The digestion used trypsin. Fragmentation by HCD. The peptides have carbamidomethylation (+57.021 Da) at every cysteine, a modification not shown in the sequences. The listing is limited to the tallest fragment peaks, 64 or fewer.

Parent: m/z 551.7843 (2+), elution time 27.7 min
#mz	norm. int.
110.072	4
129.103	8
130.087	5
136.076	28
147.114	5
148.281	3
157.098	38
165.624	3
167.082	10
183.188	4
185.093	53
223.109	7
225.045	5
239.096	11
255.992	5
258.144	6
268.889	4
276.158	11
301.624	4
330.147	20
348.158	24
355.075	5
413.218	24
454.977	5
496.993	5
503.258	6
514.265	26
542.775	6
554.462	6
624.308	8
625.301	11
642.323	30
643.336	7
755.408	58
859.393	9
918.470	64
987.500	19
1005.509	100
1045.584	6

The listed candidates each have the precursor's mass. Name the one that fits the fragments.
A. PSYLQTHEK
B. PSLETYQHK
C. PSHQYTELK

PSYLQTHEK, labeled A. Looking at matched b and y ions, we get 11 for A, 5 for B and 5 for C.

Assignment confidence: 99%
Annotation: 1005.51 is y8; 918.47 is y7; 755.41 is y6; 185.09 is b2; 157.10 is a2; 642.32 is y5; 136.08 is Y immonium; 514.27 is y4; 348.16 is b3; 413.22 is y3; 330.15 is b3-H2O; 987.50 is y8-H2O; 276.16 is y2; 625.30 is y5-NH3; 167.08 is b2-H2O; 624.31 is y5-H2O; 129.10 is y1-H2O; 258.14 is y2-H2O; 503.26 is y8²⁺; 542.78 is p-H2O²⁺; 147.11 is y1; 130.09 is y1-NH3; 110.07 is H immonium